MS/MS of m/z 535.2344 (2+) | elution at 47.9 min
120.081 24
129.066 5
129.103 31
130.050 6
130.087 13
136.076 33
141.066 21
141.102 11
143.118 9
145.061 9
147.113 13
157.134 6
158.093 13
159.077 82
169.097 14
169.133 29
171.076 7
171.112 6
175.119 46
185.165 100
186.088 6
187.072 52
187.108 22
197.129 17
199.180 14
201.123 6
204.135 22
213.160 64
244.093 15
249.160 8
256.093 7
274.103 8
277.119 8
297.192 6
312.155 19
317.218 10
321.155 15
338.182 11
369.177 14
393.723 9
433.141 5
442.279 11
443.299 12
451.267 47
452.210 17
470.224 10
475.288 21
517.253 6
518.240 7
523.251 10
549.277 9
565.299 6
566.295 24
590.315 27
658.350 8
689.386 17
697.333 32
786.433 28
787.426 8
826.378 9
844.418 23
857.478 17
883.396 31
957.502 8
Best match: DAGEMDLYR (99%)
Mods: none | Molecular formula: C44H68N12O17S | Theoretical neutral mass: 1068.4546 Da | Precursor error: -0.3 ppm | Cleavages seen: 7 of 8 | Species: Proteus mirabilis | Precursor neutral mass: 1068.454 Da | Order not fixed by the main ion series: D1-A2
Assignments: 159.077 [a2], 187.072 [b2], 451.267 [y3], 175.119 [y1], 136.076 [Y immonium], 697.333 [y5], 883.396 [y7], 566.295 [y4], 321.155 [y2-NH3], 244.093 [b3], 158.093 [y1-NH3], 338.182 [y2], 826.378 [y6], 433.141 [GEMD internal]
Probably mixed in: IVAPVDGTIGK (2+), giving 147.113 [y1], 204.135 [y2], 213.160 [b2], 317.218 [y3], 475.288 [y5], 590.315 [y6], 689.386 [y7], 786.433 [y8], 857.478 [y9]

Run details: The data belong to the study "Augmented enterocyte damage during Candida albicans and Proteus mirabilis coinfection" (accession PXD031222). The study's record names Candida albicans and Proteus mirabilis HI4320. The study asks why coinfection of enterocytes with Candida albicans and Proteus mirabilis causes more host cell damage than either microbe alone. For proteomics, P. mirabilis was grown in plain cell culture medium (KBM) or in Candida-conditioned KBM (CCM) for 5 h. Bacterial pellets (proteome) and supernatants (secretome) were analysed to compare hemolysin HpmA abundance. The protease used was trypsin. MS instrument: Q Exactive HF.